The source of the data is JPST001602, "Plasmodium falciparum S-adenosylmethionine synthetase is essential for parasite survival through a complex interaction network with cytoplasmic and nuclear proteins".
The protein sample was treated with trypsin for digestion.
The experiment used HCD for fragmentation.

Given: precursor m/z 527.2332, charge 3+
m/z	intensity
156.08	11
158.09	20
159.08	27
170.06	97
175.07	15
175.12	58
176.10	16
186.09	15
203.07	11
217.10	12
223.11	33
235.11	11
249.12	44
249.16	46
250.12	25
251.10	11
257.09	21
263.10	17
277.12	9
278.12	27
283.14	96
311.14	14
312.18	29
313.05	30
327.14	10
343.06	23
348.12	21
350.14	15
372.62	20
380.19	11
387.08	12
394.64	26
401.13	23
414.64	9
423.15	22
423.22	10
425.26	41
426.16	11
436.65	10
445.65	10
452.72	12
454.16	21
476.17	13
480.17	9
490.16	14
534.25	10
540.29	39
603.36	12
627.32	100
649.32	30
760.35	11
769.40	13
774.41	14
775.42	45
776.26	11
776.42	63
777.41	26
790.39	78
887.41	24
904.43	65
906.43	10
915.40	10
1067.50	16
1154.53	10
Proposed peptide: YFDSYNYSDIHR, probability 99%
Formula: C72H94N18O23; Calculated monoisotopic mass: 1578.6739 Da; Bond coverage: 10 of 11; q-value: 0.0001; Neutral mass: 1578.678 Da; Residues whose order the peaks leave open: Y1-F2
Matched peaks:
158.09,y1-NH3
175.12,y1
283.14,a2
311.14,b2
312.18,y2
350.14,internal FDS
425.26,y3
426.16,b3
452.72,y7 2+
480.17,internal DSYN
534.25,y8 2+
540.29,y4
627.32,y5
790.39,y6
887.41,y7-NH3
904.43,y7
1067.50,y8
1154.53,y9